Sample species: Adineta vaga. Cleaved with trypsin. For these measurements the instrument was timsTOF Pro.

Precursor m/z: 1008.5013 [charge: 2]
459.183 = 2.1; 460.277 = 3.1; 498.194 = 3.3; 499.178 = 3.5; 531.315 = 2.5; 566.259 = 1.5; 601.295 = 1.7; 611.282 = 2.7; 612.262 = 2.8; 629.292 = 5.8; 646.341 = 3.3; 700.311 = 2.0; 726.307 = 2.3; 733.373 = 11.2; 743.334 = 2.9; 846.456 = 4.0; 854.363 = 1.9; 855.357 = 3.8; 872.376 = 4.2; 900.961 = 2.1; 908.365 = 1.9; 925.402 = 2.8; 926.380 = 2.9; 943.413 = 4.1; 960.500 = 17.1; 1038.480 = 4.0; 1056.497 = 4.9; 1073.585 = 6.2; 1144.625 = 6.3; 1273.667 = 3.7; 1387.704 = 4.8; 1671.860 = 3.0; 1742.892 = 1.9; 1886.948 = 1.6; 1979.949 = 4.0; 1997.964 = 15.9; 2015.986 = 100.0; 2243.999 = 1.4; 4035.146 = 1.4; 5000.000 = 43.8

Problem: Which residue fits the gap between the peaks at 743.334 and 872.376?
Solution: The difference is 129.042, which corresponds to glutamate (E), residue mass 129.043.

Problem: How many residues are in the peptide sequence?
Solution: 20 residues long.

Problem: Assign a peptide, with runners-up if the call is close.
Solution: ESGANGLNEAINLSDAEALK (prob. 99%)

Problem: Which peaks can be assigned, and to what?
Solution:
| m/z | ion |
|---|---|
| 459.183 | b5 |
| 460.277 | y4 |
| 498.194 | b6-H2O |
| 499.178 | b6-NH3 |
| 531.315 | y5 |
| 601.295 | a7 |
| 611.282 | b7-H2O |
| 612.262 | b7-NH3 |
| 629.292 | b7 |
| 646.341 | y6 |
| 726.307 | b8-NH3 |
| 733.373 | y7 |
| 743.334 | b8 |
| 846.456 | y8 |
| 854.363 | b9-H2O |
| 855.357 | b9-NH3 |
| 872.376 | b9 |
| 925.402 | b10-H2O |
| 926.380 | b10-NH3 |
| 943.413 | b10 |
| 960.500 | y9 |
| 1038.480 | b11-H2O |
| 1056.497 | b11 |
| 1073.585 | y10 |
| 1144.625 | y11 |
| 1273.667 | y12 |
| 1387.704 | y13 |
| 1671.860 | y16 |
| 1742.892 | y17 |
| 1886.948 | y19 |
| 2015.986 | precursor |

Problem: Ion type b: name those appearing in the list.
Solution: b5, b7, b8, b9, b10 and b11.

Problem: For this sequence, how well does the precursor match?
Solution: Calculated m/z 1008.4976 implies an error of +3.6 ppm.

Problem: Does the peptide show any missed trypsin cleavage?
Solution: Zero missed sites.